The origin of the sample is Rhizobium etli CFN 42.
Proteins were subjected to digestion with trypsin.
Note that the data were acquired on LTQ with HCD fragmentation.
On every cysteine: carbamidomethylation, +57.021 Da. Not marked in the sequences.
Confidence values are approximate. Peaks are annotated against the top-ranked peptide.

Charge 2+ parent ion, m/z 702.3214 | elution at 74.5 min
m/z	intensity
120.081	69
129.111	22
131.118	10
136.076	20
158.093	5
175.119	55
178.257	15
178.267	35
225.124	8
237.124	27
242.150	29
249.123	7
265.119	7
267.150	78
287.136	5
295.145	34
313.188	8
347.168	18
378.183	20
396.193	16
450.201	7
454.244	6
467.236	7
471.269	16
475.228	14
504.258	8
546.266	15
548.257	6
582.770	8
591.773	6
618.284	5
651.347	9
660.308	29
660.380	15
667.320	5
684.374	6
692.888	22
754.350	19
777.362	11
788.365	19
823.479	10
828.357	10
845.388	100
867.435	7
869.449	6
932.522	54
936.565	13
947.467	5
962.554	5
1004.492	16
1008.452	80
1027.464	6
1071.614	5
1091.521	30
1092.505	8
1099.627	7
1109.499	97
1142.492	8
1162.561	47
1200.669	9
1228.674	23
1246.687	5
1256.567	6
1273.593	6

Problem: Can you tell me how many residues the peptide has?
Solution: It contains 12 residues.

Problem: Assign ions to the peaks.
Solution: y1+ 175.119 | y3+ 347.168 | y4+ 475.228 | y5+ 546.266 | y6+ 660.308 | y7+ 788.365 | y8+ 845.388 | y9+ 1008.452 | y10+ 1109.499 | y11+ 1256.567 | b2+ 295.145 | b3+ 396.193 | y1-NH3+ 158.093 | y8-NH3+ 828.357 | b3-H2O+ 378.183 | a2+ 267.150 | int(TY-CO) 237.124 | int(FT) 249.123 | int(TY) 265.119 | int(TYGQ) 450.201 | Imm-F 120.081 | Imm-Y 136.076

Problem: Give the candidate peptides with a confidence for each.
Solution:
1. FFTYGQNAQGDR (99%)
Probably mixed in: LSNRPAIALYER, charge 2, m/z 701.90; its peaks: b4+ 471.269 | y5+ 651.347 | b8+ 823.479 | y8+ 932.522 | b9+ 936.565 | b10+ 1099.627 | b11+ 1228.674